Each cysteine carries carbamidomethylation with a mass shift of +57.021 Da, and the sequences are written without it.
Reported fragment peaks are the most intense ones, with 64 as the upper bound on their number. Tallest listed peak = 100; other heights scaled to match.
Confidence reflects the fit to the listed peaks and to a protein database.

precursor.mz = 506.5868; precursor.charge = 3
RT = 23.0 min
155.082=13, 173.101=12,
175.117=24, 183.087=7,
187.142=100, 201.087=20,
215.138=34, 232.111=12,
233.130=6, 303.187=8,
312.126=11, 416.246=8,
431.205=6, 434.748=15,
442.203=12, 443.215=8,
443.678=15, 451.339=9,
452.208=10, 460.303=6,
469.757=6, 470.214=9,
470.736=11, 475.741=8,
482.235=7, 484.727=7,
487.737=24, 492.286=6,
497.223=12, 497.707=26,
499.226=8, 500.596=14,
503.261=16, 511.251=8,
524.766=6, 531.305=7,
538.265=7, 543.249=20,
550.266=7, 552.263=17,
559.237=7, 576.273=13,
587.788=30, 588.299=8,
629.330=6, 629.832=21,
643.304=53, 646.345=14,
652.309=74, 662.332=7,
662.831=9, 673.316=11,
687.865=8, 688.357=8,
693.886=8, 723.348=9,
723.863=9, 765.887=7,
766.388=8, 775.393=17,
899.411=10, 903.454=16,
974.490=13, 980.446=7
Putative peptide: TLEAEAQEDDLKR
Confidence in the match: 0.99
Runners-up: none in contention
PTMs: none
Molecular formula: C62H104N18O26
Monoisotopic mass: 1516.7369 Da
Precursor error: +1.1 ppm
Explained intensity: 46%
Bond coverage: 8 of 12
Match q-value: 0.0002
Source protein: cGMP-dependent protein kinase (PKG, A0A125YJK5)
Species: Toxoplasma gondii
Precursor neutral mass: 1516.739 Da
Stretches of unproven order: T1-L2, D9-K12
Labelled peaks:
175.12: y1 +R
646.35: y5
775.39: y6 +E
903.45: y7 +Q
974.49: y8 +A
552.26: y9(2+) +E
587.79: y10(2+) +A
652.31: y11(2+) +E
215.14: b2 +TL
629.33: y5-NH3
643.30: y11-H2O(2+)
187.14: a2
201.09: int EA
443.22: int LEAE

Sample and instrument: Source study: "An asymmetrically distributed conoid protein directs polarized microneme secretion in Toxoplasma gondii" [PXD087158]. Source species: Toxoplasma gondii ME49. The sample: extract: streptavidin enrichment of biotinylated proteins, in-gel tryptic digest. Protein cleavage by trypsin.